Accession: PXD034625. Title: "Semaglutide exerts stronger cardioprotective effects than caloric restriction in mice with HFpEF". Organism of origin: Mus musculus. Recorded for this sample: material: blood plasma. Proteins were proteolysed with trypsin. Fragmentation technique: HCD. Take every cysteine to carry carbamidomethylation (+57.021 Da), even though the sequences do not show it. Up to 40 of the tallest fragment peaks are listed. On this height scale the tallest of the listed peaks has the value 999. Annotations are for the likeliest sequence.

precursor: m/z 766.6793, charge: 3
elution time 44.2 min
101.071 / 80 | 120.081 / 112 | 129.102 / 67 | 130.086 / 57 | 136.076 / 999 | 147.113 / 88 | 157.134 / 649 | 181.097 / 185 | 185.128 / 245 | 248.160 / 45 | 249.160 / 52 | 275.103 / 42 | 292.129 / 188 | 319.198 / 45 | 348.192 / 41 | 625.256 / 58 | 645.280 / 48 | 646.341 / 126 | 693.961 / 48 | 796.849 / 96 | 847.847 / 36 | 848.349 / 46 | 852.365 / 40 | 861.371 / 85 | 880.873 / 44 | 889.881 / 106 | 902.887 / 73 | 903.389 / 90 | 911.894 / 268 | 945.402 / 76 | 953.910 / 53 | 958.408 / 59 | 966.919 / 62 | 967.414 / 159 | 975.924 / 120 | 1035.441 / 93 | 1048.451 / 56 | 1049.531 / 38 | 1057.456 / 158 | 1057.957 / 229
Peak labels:
m/z 147.113: y1 +K
m/z 248.160: y2 +T
m/z 319.198: y3 +A
m/z 646.341: y6 +PTE
m/z 1049.531: y9 +FQQ
m/z 796.849: y14++
m/z 861.371: y15++ +E
m/z 911.894: y16++ +T
m/z 975.924: y17++ +Q
m/z 1057.456: y18++ +Y
m/z 185.128: b2 +AL
m/z 348.192: b3 +Y
m/z 129.102: y1-H2O
m/z 130.086: y1-NH3
m/z 852.365: y15-H2O++
m/z 902.887: y16-H2O++
m/z 903.389: y16-NH3++
m/z 966.919: y17-H2O++
m/z 967.414: y17-NH3++
m/z 1048.451: y18-H2O++
m/z 157.134: a2
m/z 292.129: internal YQ
m/z 101.071: Imm-Q
m/z 120.081: Imm-F
m/z 136.076: Imm-Y
m/z 1057.957: y18++ 13C
Top candidate: ALYQTEAFTADFQQPTEATK, carrying a calcium ion in place of two protons (+37.947 Da) at an undetermined site
Certainty: 0.90